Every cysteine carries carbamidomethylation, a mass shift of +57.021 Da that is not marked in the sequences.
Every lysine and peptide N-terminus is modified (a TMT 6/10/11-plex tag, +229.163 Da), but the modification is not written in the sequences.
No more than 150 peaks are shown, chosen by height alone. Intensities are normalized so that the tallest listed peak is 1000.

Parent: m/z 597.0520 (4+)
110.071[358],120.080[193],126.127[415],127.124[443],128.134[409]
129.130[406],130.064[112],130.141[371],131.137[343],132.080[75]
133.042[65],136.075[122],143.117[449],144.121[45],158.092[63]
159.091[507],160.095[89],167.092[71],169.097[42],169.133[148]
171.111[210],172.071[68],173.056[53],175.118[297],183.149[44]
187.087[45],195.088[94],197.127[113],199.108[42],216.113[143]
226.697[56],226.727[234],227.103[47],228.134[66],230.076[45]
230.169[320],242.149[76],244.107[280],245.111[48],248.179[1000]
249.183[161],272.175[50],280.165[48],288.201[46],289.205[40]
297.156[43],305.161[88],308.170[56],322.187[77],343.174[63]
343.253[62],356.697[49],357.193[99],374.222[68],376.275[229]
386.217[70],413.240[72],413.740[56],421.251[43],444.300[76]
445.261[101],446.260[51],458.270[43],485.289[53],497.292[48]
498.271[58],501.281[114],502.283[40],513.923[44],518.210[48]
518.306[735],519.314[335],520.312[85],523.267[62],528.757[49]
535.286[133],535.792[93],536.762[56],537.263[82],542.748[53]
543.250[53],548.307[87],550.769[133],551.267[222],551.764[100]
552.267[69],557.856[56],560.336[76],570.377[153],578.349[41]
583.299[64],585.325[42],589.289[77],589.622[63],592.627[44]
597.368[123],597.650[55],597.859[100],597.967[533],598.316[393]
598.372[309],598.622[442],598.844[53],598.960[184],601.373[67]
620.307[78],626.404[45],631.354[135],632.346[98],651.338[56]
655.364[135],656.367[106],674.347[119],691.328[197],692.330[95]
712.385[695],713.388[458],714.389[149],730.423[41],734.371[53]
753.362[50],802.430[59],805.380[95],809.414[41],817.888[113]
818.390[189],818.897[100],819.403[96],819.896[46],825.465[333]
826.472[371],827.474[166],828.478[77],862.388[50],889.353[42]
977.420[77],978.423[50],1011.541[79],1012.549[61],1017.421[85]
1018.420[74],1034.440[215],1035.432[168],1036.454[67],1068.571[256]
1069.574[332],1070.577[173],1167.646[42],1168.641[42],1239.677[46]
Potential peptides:
- AGSMDNGDGIAVGWLGHPVFR (confident, 99%)
Theoretical neutral mass: 2384.1898 Da; Error: -4.6 ppm; Intensity explained: 49%; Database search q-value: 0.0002; From protein: Photosystem II CP47 reaction center protein (psbB, P56777); Organism: Arabidopsis thaliana; Measured neutral mass: 2384.179 Da; Stretches of unproven order: A1-S3, M4-D5, I10-A11
Peaks accounted for: y1 at 175.118 | y2 at 322.187 | y3 at 421.251 | y4 at 518.306 | y5 at 655.364 | y6 at 712.385 | y6²⁺ at 356.697 | y7 at 825.465 | y7²⁺ at 413.240 | y8 at 1011.541 | y9 at 1068.571 | y10 at 1167.646 | b3 at 445.261 | b5 at 691.328 | b6 at 805.380 | b7 at 862.388 | b8 at 977.420 | b9 at 1034.440 | y1-NH3 at 158.092 | y2-NH3 at 305.161 | y4-NH3 at 501.281 | b9-NH3 at 1017.421 | int AVG at 228.134 | int GDG at 230.076 | int GIA at 242.149 | int LGH at 308.170 | int VGW at 343.174 | int GWL at 357.193 | immonium H at 110.071 | immonium F at 120.080 | immonium W at 159.091 | tag ion at 230.169 | tag reporter at 126.127 | tag reporter at 127.124 | tag reporter at 128.134 | tag reporter at 129.130 | tag reporter at 130.141 | tag reporter at 131.137 | immonium W 13C at 160.095 | y7²⁺ 13C at 413.740 | b3 13C at 446.260 | y4-NH3 13C at 502.283 | y4 13C at 519.314 | y4 13C2 at 520.312 | y5 13C at 656.367 | b5 13C at 692.330 | y6 13C at 713.388 | y6 13C2 at 714.389 | b8 13C at 978.423 | y8 13C at 1012.549 | b9-NH3 13C at 1018.420 | b9 13C at 1035.432 | y9 13C at 1069.574 | y9 13C2 at 1070.577 | y10 13C at 1168.641

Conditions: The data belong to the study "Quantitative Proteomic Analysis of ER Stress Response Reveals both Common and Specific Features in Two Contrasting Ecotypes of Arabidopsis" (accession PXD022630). The analysed material came from Arabidopsis thaliana. Experimental condition: material: whole seedlings. Protease: trypsin. The instrument was Q Exactive, and the fragmentation method was HCD.